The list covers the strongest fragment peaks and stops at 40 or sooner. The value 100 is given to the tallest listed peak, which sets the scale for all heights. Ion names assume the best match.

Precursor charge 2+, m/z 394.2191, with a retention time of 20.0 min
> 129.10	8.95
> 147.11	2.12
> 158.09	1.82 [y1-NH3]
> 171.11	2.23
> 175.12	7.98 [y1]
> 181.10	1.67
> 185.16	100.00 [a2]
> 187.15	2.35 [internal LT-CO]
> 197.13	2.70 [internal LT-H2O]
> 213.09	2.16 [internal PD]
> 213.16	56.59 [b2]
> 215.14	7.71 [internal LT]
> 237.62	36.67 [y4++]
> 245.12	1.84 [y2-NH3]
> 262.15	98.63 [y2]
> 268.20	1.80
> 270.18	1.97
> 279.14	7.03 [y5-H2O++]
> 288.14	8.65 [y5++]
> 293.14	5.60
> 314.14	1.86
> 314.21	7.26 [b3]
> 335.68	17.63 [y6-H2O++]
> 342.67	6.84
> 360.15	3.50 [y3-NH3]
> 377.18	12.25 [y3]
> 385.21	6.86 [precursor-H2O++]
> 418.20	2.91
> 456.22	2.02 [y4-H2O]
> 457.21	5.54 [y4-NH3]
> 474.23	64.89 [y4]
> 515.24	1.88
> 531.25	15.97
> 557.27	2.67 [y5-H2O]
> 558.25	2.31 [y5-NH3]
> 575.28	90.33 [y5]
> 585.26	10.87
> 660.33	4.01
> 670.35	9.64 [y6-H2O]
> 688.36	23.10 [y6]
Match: VLTPDSR
Probability: 0.99
PTMs: none
Monoisotopic mass: 786.4236 Da
Error: +0.1 ppm
Intensity explained: 89%
Neutral mass: 786.424 Da
Order not shown by the fragments: none

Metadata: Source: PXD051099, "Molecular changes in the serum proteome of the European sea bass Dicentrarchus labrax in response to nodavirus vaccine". Source species: Dicentrarchus labrax. Sample conditions: material: blood serum. Protease for the digest: trypsin. Spectrometer: Orbitrap Exploris 480.